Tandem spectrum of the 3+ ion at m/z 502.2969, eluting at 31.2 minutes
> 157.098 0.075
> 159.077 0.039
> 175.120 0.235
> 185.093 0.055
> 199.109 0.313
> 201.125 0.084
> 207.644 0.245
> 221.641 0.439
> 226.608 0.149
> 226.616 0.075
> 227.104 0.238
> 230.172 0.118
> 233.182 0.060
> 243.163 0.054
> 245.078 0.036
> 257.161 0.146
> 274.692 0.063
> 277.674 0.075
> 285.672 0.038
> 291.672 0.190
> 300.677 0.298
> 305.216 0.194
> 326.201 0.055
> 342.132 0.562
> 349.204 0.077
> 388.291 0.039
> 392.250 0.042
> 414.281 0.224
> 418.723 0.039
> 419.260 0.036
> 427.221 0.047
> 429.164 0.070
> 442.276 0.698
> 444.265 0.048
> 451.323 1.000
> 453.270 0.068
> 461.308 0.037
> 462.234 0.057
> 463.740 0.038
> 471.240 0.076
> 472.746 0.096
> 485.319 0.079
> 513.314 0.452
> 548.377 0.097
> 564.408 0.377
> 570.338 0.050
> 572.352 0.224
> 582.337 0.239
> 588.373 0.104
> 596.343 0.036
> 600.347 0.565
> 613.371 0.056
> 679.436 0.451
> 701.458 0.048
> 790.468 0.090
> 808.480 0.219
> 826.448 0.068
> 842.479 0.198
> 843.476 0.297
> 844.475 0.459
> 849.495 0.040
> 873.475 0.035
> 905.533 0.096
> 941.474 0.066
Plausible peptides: {"[+304.2071]-HASPEDIK[+304.2071]": "secure, 99%"}
PTMs: a TMTpro tag on the N-terminus and a TMTpro tag on K8
Formula: C54[13C]14H111N13[15N]4O20
Intensity explained: 72%
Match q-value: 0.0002
Protein: DnaJ homolog subfamily B member 6 (Dnajb6, O54946)
Protein positions: 13-20
Protein's organism: Mus musculus
Measured neutral mass: 1503.869 Da
Residues whose order the peaks leave open: none
Peak labels:
451.32: y1
442.28: b1
600.35: b3
342.13: internal-PED
513.31: b2
679.44: y3
221.64: b1(2+)
564.41: y2
199.11: internal-PE-CO
300.68: b3(2+)
582.34: b3-H2O
227.10: internal-PE
414.28: a1
572.35: a3
808.48: y4
305.22: intact tag
291.67: b3-H2O(2+)
257.16: b2(2+)
905.53: y5
790.47: y4-H2O
485.32: a2
349.20: b4(2+)
471.24: b6(2+)
157.10: internal-SP-CO
429.16: internal-SPED
453.27: y5(2+)
826.45: b5
941.47: b6
462.23: b6-H2O(2+)
185.09: internal-SP
444.27: y5-H2O(2+)
159.08: internal-AS
245.08: internal-ED

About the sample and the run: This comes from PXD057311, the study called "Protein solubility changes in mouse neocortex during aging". Source organism: Mus musculus. Sample details: run type: fraction series; material: neocortex; fraction: basic pH fraction 54. Enzyme used for proteolysis: trypsin. The instrument in this experiment was Orbitrap Exploris 480; ions were fragmented by HCD.